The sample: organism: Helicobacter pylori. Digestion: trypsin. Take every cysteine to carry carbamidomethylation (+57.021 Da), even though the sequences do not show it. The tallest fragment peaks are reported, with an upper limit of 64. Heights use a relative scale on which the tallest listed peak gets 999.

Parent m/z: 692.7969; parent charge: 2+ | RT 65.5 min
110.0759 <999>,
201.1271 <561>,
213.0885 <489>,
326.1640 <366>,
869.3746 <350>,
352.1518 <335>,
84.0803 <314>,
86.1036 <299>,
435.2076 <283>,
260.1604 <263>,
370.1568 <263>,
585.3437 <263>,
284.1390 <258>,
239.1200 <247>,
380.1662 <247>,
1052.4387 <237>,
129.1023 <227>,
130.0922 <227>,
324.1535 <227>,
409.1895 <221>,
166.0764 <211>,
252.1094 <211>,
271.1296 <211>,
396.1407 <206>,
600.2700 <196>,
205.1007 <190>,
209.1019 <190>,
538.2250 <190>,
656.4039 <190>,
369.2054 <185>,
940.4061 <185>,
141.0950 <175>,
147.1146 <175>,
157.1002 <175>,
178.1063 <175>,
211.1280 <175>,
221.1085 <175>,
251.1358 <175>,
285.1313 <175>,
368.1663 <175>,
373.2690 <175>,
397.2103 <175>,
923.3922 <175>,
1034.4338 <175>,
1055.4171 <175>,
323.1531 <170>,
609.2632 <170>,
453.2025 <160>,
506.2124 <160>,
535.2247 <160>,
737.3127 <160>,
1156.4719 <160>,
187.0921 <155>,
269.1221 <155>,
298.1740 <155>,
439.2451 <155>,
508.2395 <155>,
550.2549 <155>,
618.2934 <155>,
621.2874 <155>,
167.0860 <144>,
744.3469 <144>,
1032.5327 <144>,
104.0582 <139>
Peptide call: DLTDAGMMDCKK
Reliability: 90%
Mods: only the fixed ones
Formula: C54H93N15O21S3
Precursor error: -2.9 ppm
Cleavages seen: 6 of 11
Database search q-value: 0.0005
Labelled peaks: y1+ 147.11 | y4+ 550.25 | y7+ 869.37 | y8+ 940.41 | y9+ 1055.42 | y10+ 1156.47 | y1-H2O+ 129.10 | y8-NH3+ 923.39 | a2+ 201.13 | imm. K-NH3 84.08